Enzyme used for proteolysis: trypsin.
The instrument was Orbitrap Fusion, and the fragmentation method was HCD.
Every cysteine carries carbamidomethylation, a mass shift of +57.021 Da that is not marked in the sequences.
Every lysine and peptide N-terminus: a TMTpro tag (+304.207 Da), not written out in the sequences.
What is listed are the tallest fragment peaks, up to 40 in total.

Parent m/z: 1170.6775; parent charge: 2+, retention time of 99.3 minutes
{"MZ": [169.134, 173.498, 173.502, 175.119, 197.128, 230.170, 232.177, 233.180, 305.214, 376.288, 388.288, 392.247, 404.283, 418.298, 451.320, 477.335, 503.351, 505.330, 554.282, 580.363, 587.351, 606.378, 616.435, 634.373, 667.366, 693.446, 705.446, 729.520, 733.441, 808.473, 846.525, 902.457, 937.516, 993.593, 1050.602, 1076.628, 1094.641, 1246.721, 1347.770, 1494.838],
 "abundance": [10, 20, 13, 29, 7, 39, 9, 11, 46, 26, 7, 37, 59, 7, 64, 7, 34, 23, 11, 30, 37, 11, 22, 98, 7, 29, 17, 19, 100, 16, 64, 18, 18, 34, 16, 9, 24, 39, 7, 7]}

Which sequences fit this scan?
SLEVIFTPVIEDIEK (0.99)

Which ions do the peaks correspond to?
451.320 y(1); 580.363 y(2); 693.446 y(3); 808.473 y(4); 937.516 y(5); 1050.602 y(6); 1246.721 y(8); 1347.770 y(9); 1494.838 y(10); 392.247 b(1); 505.330 b(2); 634.373 b(3); 733.441 b(4); 846.525 b(5); 993.593 b(6); 1094.641 b(7); 1076.628 b(7)-H2O; 477.335 a(2); 606.378 a(3); 705.446 a(4); 169.134 internal PV-CO; 197.128 internal PV; 554.282 internal PVIED; 667.366 internal PVIEDI; 305.214 tag ion

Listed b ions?
b1, b2, b3, b4, b5, b6 and b7.

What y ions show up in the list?
y1, y2, y3, y4, y5, y6, y8, y9 and y10.

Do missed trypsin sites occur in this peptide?
Missed cleavages: none.